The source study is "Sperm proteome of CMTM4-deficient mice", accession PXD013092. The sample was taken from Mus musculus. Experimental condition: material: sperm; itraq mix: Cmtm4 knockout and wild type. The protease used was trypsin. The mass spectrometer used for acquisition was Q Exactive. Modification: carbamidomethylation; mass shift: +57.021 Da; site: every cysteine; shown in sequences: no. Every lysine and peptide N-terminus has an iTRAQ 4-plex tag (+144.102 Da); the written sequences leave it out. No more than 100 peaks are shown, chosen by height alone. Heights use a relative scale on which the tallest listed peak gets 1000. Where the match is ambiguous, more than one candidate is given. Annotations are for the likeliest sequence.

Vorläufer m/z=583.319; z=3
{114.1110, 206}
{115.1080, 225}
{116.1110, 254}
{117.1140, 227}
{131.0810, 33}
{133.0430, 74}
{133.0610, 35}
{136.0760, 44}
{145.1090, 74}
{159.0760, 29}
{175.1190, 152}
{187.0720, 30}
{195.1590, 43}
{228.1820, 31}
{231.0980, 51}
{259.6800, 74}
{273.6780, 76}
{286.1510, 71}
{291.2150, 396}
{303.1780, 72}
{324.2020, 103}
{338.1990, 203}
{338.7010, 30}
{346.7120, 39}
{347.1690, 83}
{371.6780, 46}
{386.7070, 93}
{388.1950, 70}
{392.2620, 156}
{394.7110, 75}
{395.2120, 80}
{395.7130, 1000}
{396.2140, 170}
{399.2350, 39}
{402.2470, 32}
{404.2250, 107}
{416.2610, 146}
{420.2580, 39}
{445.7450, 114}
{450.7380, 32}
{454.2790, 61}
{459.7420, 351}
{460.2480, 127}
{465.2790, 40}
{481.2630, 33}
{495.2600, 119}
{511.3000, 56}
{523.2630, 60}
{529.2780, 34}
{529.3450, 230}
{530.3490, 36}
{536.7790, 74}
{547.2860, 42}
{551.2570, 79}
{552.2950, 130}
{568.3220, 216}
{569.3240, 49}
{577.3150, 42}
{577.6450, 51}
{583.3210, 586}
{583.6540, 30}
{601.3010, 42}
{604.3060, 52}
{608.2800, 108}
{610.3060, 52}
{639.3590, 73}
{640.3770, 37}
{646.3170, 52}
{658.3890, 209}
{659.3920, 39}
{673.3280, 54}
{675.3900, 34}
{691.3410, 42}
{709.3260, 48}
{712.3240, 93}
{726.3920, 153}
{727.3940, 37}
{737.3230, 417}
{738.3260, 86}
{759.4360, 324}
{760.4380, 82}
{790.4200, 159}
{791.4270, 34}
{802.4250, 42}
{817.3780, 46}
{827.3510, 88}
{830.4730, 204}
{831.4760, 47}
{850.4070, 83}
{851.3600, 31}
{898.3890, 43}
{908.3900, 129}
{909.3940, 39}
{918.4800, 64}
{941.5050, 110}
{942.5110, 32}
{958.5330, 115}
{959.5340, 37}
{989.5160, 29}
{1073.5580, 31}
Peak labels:
| m/z | ion |
|---|---|
| 175.1190 | y1 |
| 303.1780 | y2 |
| 416.2610 | y3 |
| 529.3450 | y4 |
| 658.3890 | y5 |
| 759.4360 | y6 |
| 830.4730 | y7 |
| 958.5330 | y8 |
| 1073.5580 | y9 |
| 273.6780 | b2 2+ |
| 675.3900 | b3 |
| 338.1990 | b3 2+ |
| 790.4200 | b4 |
| 395.7130 | b4 2+ |
| 918.4800 | b5 |
| 459.7420 | b5 2+ |
| 989.5160 | b6 |
| 495.2600 | b6 2+ |
| 610.3060 | b8 2+ |
| 286.1510 | y2-NH3 |
| 399.2350 | y3-NH3 |
| 640.3770 | y5-H2O |
| 941.5050 | y8-NH3 |
| 386.7070 | b4-H2O 2+ |
| 450.7380 | b5-H2O 2+ |
| 536.7790 | b7-H2O 2+ |
| 601.3010 | b8-H2O 2+ |
| 577.3150 | parent-H2O 3+ |
| 577.6450 | parent-NH3 3+ |
| 583.3210 | parent 3+ |
| 231.0980 | int. TE |
| 145.1090 | tag ion |
| 114.1110 | tag reporter |
| 115.1080 | tag reporter |
| 116.1110 | tag reporter |
| 117.1140 | tag reporter |
| 338.7010 | b3 2+ iso1 |
| 396.2140 | b4 2+ iso1 |
| 460.2480 | b5 2+ iso1 |
| 530.3490 | y4 iso1 |
| 583.6540 | parent 3+ iso1 |
| 659.3920 | y5 iso1 |
| 760.4380 | y6 iso1 |
| 791.4270 | b4 iso1 |
| 831.4760 | y7 iso1 |
| 942.5110 | y8-NH3 iso1 |
| 959.5340 | y8 iso1 |
Proposed peptide: KEEDQATEILQR (very strong)
Molecular formula: C68[13C]6H126N20[15N]2O26; Bonds covered: 10 of 11; Stretches of unproven order: K1-E2